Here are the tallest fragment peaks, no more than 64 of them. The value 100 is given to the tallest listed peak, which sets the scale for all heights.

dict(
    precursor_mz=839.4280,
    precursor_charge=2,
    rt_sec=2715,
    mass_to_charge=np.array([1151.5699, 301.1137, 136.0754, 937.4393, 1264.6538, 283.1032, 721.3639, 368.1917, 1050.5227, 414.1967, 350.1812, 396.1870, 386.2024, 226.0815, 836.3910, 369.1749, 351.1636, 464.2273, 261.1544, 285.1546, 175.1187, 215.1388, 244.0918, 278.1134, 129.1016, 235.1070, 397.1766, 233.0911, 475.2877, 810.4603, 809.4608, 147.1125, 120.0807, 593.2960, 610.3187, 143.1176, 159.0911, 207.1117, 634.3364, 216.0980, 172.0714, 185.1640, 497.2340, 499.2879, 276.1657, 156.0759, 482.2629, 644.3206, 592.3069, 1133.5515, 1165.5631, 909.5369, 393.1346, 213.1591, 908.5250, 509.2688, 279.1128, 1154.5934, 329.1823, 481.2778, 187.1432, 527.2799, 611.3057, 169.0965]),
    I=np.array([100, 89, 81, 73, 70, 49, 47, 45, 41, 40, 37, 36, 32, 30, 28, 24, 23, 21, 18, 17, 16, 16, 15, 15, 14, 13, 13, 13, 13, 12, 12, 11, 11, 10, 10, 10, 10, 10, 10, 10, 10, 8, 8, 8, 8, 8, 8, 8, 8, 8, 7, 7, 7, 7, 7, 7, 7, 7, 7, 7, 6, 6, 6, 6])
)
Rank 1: ENGIITLTDSGIGMTR, probability 0.99
Explained intensity: 61%
Bond coverage: 12 of 15
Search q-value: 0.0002
Observed mass: 1676.841 Da
Residues whose order the peaks leave open: E1-N2, G11-I12, G13-M14
Peak labels: NG internal at 172.0714, y1 at 175.1187, IT-CO internal at 187.1432, IT internal at 215.1388, a2 at 216.0980, b2-H2O at 226.0815, b2 at 244.0918, y2 at 276.1657, b3-H2O at 283.1032, NGI internal at 285.1546, b3 at 301.1137, a4 at 386.2024, b4-H2O at 396.1870, b4 at 414.1967, y4 at 464.2273, a5 at 499.2879, b5-H2O at 509.2688, b5 at 527.2799, b6-H2O at 610.3187, b6-NH3 at 611.3057, y6 at 634.3364, y7 at 721.3639, y8 at 836.3910, y9 at 937.4393, y10 at 1050.5227, y11-H2O at 1133.5515, y11 at 1151.5699, y12 at 1264.6538

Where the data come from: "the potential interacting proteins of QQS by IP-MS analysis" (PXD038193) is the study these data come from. Source organism: Arabidopsis thaliana. Proteins were cut into peptides with trypsin. Spectra were recorded on LTQ using HCD fragmentation.